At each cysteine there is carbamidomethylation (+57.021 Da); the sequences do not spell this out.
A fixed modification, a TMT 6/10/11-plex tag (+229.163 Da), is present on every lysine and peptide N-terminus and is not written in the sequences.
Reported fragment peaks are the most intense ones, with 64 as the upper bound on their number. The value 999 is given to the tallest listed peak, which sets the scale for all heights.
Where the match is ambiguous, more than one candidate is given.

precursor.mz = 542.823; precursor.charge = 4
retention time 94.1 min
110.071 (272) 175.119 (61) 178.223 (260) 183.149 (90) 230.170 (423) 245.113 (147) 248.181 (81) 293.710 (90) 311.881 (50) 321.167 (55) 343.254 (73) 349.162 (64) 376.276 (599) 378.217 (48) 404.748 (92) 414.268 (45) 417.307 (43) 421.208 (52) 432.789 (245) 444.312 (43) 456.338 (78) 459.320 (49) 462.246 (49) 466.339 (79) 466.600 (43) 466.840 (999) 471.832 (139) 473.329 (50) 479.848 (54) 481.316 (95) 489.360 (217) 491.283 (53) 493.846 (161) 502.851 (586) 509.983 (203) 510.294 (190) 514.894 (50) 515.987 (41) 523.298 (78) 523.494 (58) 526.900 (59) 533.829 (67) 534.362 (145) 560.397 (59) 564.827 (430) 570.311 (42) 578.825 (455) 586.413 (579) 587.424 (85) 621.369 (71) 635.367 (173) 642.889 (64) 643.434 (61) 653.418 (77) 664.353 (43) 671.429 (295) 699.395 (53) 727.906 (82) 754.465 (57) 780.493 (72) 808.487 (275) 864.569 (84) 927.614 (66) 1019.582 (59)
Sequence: ILSQHPNHLQGQPIK [0.99]
PTMs: only the fixed ones
Theoretical neutral mass: 2167.2632 Da
Bond coverage: 12 of 14
Measured neutral mass: 2167.263 Da
Assignments:
| m/z | ion |
|---|---|
| 110.071 | imm. H |
| 230.170 | intact tag |
| 293.710 | y3++ |
| 343.254 | b1 |
| 349.162 | internal HPN |
| 376.276 | y1 |
| 404.748 | b5++ |
| 456.338 | b2 |
| 462.246 | internal PNHL |
| 466.600 | b10+++ |
| 489.360 | y2 |
| 510.294 | b7++ |
| 570.311 | b8-NH3++ |
| 578.825 | b8++ |
| 586.413 | y3 |
| 635.367 | b9++ |
| 643.434 | a4 |
| 653.418 | b4-H2O |
| 671.429 | b4 |
| 699.395 | b10++ |
| 727.906 | b11++ |
| 754.465 | y5-NH3 |
| 780.493 | a5 |
| 808.487 | b5 |
| 1019.582 | b7 |

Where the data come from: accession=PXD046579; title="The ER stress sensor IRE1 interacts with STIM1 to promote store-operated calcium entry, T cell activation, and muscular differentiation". The sample under study is from Mus musculus. Conditions of this sample: strain: mouse embryonic fibroblasts; material: cells; medium: 25 mM glucose medium; extract: Fe-NTA phosphopeptide enrichment; mixed genotypes: IRE1 knockout and IRE1 knockout with IRE1-HA re-expression. The protein sample was treated with trypsin for digestion. Acquired on Orbitrap Fusion Lumos with HCD.